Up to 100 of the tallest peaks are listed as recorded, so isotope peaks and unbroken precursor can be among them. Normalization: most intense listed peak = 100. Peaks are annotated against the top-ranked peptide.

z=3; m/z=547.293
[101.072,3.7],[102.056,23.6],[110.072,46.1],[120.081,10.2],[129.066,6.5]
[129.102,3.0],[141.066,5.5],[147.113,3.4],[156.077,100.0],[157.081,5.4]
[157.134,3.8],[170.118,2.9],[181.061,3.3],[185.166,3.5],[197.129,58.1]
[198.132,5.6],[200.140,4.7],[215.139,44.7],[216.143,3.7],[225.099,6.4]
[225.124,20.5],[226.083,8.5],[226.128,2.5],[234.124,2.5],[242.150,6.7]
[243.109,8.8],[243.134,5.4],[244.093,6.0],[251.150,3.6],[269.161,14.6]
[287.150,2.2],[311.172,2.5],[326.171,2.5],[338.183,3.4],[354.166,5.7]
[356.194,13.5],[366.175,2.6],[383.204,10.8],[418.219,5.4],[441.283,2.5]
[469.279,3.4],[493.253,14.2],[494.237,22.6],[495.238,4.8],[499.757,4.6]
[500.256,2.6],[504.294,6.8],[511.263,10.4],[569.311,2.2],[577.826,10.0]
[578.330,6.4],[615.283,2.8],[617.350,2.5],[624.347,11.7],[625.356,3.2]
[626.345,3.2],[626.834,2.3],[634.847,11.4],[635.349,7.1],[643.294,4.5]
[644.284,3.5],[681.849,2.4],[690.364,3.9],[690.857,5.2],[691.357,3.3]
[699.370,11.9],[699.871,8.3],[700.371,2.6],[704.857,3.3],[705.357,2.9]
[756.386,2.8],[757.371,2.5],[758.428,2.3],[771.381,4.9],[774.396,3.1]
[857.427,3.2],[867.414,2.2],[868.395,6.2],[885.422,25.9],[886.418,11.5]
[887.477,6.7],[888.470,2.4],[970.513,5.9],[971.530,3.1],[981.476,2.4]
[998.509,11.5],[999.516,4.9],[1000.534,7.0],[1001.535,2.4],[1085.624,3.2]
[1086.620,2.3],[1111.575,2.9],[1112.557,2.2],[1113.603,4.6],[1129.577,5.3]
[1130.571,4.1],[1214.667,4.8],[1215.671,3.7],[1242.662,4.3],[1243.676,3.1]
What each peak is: y1 (156.08), y2 (269.16), y3 (383.20), y4 (511.26), y5 (624.35), y8 2+ (504.29), y9 2+ (577.83), y10 2+ (634.85), y11 2+ (699.37), b2 (243.13), y2-H2O (251.15), y3-NH3 (366.18), y4-H2O (493.25), y4-NH3 (494.24), y9-NH3 2+ (569.31), y11-H2O 2+ (690.36), y11-NH3 2+ (690.86), b2-H2O (225.12), b3-H2O (354.17), b5-H2O (615.28), b6-H2O (771.38), b7-H2O (885.42), b8-H2O (998.51), b8-H2O 2+ (499.76), a1 (102.06), a2 (215.14), internal-EN-H2O (226.08), internal-LQ (242.15), internal-QN (243.11), internal-EN (244.09), internal-LQN (356.19), internal-NFR (418.22), internal-NLLQ (469.28), imm Q (101.07), imm H (110.07), imm F (120.08), y1 isotope (157.08), a2 isotope (216.14), b2-H2O isotope (226.13), y4-NH3 isotope (495.24), b8-H2O 2+ isotope (500.26), y9 2+ isotope (578.33), y5 isotope (625.36), y10 2+ isotope (635.35), y11-NH3 2+ isotope (691.36), y11 2+ isotope (699.87), y11 2+ 2nd isotope (700.37), b7-H2O isotope (886.42), b8-H2O isotope (999.52)
Candidates:
#1 ELENFRNLLQNIH	high, 99%
Formula: C72H114N22O22; Calculated mass: 1638.8478 Da; Intensity explained: 70%; From protein: ERO1-like protein alpha (ERO1A, Q96HE7); Organism: Homo sapiens; Precursor neutral mass: 1638.857 Da

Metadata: The sample comes from Homo sapiens. Experimental condition: method: Q Exactive, LC-MS/MS. Peptide fragmentation: HCD.